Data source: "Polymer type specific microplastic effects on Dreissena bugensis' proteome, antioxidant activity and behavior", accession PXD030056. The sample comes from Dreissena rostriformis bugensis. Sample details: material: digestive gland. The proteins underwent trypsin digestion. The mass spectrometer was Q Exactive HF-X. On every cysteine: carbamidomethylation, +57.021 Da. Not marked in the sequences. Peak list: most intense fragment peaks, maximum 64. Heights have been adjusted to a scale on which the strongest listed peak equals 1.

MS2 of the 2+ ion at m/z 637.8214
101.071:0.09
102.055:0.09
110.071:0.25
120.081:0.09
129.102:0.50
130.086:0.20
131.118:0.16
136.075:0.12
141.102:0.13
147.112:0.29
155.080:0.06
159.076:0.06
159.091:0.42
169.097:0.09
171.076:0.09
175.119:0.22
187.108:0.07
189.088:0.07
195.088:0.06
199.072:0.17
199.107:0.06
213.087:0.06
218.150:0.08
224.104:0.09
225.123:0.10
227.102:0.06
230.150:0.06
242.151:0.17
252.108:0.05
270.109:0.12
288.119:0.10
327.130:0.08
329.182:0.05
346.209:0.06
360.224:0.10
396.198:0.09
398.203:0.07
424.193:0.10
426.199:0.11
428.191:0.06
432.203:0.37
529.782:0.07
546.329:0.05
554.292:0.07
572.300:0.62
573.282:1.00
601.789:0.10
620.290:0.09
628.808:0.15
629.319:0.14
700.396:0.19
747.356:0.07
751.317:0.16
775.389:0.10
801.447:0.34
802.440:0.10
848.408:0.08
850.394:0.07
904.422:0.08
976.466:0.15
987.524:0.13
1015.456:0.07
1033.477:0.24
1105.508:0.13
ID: ESAWTKPDNVK
Match probability: 0.99
PTMs: none; Calculated mass: 1273.6303 Da; Error: -1.6 ppm; Intensity explained: 40%; Observed mass: 1273.628 Da
Assigned peaks: y5 (572.30); y1-H2O (129.10); W immonium (159.09); y7 (801.45); y1 (147.11); y1-NH3 (130.09); y6 (700.40); b2-H2O (199.07); prec-H2O²⁺ (628.81); y8 (987.52); b3-H2O (270.11); PDNV internal (426.20); y3 (360.22); b3 (288.12); a1 (102.06); PDN internal (327.13); y9²⁺ (529.78); y5-H2O (554.29); a2 (189.09)